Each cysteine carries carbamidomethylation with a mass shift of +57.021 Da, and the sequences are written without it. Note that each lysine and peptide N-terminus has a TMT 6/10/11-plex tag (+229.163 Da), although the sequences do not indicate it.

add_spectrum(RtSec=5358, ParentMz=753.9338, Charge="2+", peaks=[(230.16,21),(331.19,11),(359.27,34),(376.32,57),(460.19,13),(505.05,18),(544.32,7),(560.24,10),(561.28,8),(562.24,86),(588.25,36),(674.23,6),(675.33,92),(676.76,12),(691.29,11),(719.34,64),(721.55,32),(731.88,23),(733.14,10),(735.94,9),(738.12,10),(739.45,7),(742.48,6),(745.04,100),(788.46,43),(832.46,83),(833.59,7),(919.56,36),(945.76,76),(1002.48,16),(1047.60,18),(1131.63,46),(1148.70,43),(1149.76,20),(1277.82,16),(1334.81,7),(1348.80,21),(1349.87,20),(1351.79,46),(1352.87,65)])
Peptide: ETQMILGQ(+0.98)K, probability 99%
Formula: C60[13C]8H117N13[15N]2O20S
Monoisotopic mass: 1505.8529 Da
Matched intensity: 74%
Protein match: 40S ribosomal protein S4 (PAPYR_1724, A0ABQ8UVP0)
Residues whose order the peaks leave open: none
Fragment assignments:
a1	331.19
b1	359.27
y1	376.32
b2	460.19
y2	505.05
y3-H2O	544.32
a3	560.24
y3	562.24
b3	588.25
y4	675.33
a4	691.29
b4	719.34
precursor-H2O^2	745.04
y5	788.46
b5	832.46
b5 iso1	833.59
y6	919.56
b6	945.76
b7	1002.48
y7	1047.60
b8	1131.63
y8	1148.70
y8 iso1	1149.76

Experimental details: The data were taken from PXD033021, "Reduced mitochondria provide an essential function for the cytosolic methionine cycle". Sample from Paratrimastix pyriformis. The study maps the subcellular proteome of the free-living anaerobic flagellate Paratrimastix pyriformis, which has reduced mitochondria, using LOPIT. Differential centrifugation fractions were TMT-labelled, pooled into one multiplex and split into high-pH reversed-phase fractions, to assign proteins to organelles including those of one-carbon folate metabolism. Sample conditions: material: cells; tmt channels: differential centrifugation subcellular fractions (LOPIT). Digestion was done with trypsin. The instrument was Orbitrap Fusion, and the fragmentation method was CID. Fragment tolerance: 0.5 m/z.